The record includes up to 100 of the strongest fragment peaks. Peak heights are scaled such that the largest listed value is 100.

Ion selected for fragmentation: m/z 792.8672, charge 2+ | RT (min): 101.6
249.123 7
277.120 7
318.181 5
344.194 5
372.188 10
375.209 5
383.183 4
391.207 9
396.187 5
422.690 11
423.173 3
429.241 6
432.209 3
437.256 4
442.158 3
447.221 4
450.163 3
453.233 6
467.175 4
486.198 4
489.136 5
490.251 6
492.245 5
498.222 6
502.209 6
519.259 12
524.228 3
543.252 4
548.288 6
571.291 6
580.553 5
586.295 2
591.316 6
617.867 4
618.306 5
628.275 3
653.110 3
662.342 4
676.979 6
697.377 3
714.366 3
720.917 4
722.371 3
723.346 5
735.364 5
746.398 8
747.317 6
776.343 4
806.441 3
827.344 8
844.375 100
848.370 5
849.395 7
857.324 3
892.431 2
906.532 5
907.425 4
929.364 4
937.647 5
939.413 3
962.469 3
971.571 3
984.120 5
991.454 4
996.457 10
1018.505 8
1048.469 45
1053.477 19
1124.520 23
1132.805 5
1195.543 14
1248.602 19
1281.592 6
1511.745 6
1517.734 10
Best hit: EFIFGFPPC(+57.02)WER, probability 99%
PTMs: carbamidomethylation on C9
Calculated mass: 1583.7231 Da
Explained intensity: 42%
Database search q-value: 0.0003
Residues whose order the peaks leave open: E1-F2, P8-W10, E11-R12
Annotation: a2 (249.123); b2 (277.120); internal IFG (318.181); b3-H2O (372.188); y6++ (422.690); b4-H2O (519.259); b6-H2O (723.346); y5 (747.317); y6-NH3 (827.344); y6 (844.375); y7 (991.454); y8 (1048.469); y9 (1195.543); b10 (1281.592)

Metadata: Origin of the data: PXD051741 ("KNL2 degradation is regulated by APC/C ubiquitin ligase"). The biological source of the sample is Arabidopsis thaliana. Experimental condition: extract: IgG bead affinity purification, in-gel tryptic digest. Proteins were proteolysed with trypsin. Note that the instrument was maXis.